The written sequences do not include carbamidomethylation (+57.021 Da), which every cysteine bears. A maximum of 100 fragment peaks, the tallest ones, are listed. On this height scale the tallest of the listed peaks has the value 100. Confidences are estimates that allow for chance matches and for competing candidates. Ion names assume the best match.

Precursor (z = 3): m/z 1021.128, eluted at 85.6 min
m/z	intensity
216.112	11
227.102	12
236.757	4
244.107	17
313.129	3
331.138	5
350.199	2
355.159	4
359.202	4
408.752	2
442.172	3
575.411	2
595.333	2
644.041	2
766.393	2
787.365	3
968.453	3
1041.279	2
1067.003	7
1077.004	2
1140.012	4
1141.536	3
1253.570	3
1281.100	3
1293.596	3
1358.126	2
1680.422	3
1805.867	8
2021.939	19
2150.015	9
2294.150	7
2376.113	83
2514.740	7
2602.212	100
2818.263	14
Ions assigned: y3 +PSR 359.202; y6^2+ +SPR 350.199; y17 1805.867; y19 +SE 2021.939; y20 +Q 2150.015; y21^2+ +E 1140.012; y22 +P 2376.113; y24 +PE 2602.212; y26 +SE 2818.263; b2 +GW 244.107; b3 +S 331.138; y5-17 595.333; y20-17^2+ 1067.003; b3-18 313.129; b4-18 442.172; a2 216.112; internal EP 227.102; internal PEQ 355.159
Candidate: GWSEPEPEQSEEFGGGTVTQTESPRPSR
Assignment confidence: probable
Modifications: none
Chemical formula: C129H193N37O50
Theoretical neutral mass: 3060.3697 Da
Intensity explained: 86%
Bonds covered: 10 of 27
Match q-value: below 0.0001
Protein: LIM domain and actin-binding protein 1 (Lima1, F1LR10)
Organism: Rattus norvegicus
Precursor neutral mass: 3060.362 Da

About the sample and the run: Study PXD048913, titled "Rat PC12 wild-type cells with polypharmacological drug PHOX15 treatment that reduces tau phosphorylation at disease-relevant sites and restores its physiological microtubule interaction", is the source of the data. Biological source: Rattus norvegicus. The digestion used trypsin. Spectra were acquired on Q Exactive.